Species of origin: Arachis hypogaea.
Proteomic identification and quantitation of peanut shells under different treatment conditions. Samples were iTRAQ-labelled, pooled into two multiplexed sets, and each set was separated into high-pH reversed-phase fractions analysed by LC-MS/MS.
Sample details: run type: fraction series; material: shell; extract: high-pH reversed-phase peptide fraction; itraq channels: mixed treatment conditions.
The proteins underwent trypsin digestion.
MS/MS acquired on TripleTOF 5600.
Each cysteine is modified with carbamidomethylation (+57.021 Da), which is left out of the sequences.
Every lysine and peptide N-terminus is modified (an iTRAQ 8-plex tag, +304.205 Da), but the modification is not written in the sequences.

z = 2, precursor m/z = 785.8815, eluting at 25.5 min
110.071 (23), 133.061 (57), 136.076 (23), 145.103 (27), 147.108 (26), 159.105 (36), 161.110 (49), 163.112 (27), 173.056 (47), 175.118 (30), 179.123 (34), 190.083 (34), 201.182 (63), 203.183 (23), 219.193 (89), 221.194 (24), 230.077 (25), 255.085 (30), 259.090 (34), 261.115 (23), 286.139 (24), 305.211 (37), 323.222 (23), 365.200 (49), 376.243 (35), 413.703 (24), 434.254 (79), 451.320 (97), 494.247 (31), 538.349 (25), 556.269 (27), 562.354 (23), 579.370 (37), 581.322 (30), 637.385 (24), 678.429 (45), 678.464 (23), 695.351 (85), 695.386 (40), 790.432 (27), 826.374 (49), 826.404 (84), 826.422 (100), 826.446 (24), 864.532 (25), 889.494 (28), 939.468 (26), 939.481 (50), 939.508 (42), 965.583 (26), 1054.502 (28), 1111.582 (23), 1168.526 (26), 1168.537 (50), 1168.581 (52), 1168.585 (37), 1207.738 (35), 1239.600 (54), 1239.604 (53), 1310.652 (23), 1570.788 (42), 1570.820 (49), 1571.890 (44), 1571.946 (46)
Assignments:
| m/z | ion |
|---|---|
| 133.061 | y1 |
| 190.083 | y2 |
| 261.115 | y3 |
| 434.254 | b1 |
| 581.322 | b2 |
| 826.404 | b4 |
| 939.481 | b5 |
| 1054.502 | b6 |
| 1168.581 | b8 |
| 1239.600 | b9 |
| 1310.652 | b10 |
| 173.056 | y2-NH3 |
| 230.077 | internal DGG |
| 286.139 | internal IDG |
| 305.211 | tag ion |
Suggested sequence: EFNMIDGGAAAGN
Confidence: 99%
Calculated mass: 1569.7400 Da
Mass error: +5.4 ppm
Cleavages seen: 10 of 12
Protein match: Patatin (Ahy_Scaffold1g107416, A0A444WVN5)
Taxon: Arachis hypogaea
Measured neutral mass: 1569.748 Da